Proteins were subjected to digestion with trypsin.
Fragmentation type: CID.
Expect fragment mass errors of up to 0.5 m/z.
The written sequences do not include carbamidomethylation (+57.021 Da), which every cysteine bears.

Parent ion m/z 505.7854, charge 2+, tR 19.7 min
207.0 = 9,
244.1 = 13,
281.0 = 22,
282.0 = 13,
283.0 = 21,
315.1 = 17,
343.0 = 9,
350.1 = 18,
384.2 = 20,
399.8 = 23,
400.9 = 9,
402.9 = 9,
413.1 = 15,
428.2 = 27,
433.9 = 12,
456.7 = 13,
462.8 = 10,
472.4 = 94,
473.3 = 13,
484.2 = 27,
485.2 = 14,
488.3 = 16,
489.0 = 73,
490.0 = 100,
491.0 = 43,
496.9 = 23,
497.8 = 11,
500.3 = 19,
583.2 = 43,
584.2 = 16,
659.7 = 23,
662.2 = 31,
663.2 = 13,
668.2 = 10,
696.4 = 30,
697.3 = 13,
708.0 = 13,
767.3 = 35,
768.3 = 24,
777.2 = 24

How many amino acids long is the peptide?
10 amino acid residues.

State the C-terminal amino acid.
Lysine [K].

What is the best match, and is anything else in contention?
#1 SGVALVAHEK - 99%

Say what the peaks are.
{"244.1": "b3", "315.1": "b4", "384.2": "y7++", "413.1": "y3", "428.2": "b5", "433.9": "y8++", "484.2": "y4", "496.9": "p-H2O++", "583.2": "y5", "584.2": "y5 isotope", "696.4": "y6", "697.3": "y6 isotope", "767.3": "y7"}

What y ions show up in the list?
y3, y4, y5, y6, y7 and y8.

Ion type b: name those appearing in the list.
b3, b4 and b5.